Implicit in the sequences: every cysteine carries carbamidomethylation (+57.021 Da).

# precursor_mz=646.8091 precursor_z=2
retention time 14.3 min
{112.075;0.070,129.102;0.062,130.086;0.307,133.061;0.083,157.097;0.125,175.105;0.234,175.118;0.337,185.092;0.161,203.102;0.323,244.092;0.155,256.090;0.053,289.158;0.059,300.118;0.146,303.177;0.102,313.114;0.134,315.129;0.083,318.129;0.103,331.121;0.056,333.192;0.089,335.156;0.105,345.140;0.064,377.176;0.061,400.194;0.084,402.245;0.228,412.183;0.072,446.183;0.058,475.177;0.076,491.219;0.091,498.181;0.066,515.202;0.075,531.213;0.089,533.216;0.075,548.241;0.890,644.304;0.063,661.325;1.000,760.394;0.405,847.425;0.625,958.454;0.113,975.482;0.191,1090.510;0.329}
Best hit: TTDQSVIGNSDR
Confidence: very strong, 99%
Molecular formula: C50H85N17O23
Calculated monoisotopic mass: 1291.6004 Da
Precursor mass error: +2.5 ppm
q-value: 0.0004
Observed mass: 1291.604 Da
Ion assignments:
{112.075;0.070 [n/a],129.102;0.062 [n/a],130.086;0.307 [n/a],133.061;0.083 [n/a],157.097;0.125 [n/a],175.105;0.234 [a2],175.118;0.337 [y1],185.092;0.161 [b2-H2O],203.102;0.323 [b2],244.092;0.155 [int(DQ)],256.090;0.053 [n/a],289.158;0.059 [n/a],300.118;0.146 [b3-H2O],303.177;0.102 [n/a],313.114;0.134 [n/a],315.129;0.083 [n/a],318.129;0.103 [b3],331.121;0.056 [n/a],333.192;0.089 [n/a],335.156;0.105 [n/a],345.140;0.064 [int(TDQ)],377.176;0.061 [y3],400.194;0.084 [n/a],402.245;0.228 [n/a],412.183;0.072 [n/a],446.183;0.058 [b4],475.177;0.076 [n/a],491.219;0.091 [y4],498.181;0.066 [n/a],515.202;0.075 [n/a],531.213;0.089 [y5-NH3],533.216;0.075 [b5],548.241;0.890 [y5],644.304;0.063 [y6-NH3],661.325;1.000 [y6],760.394;0.405 [y7],847.425;0.625 [y8],958.454;0.113 [y9-NH3],975.482;0.191 [y9],1090.510;0.329 [y10]}

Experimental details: Proteins were proteolysed with trypsin. Measured on Q Exactive (HCD).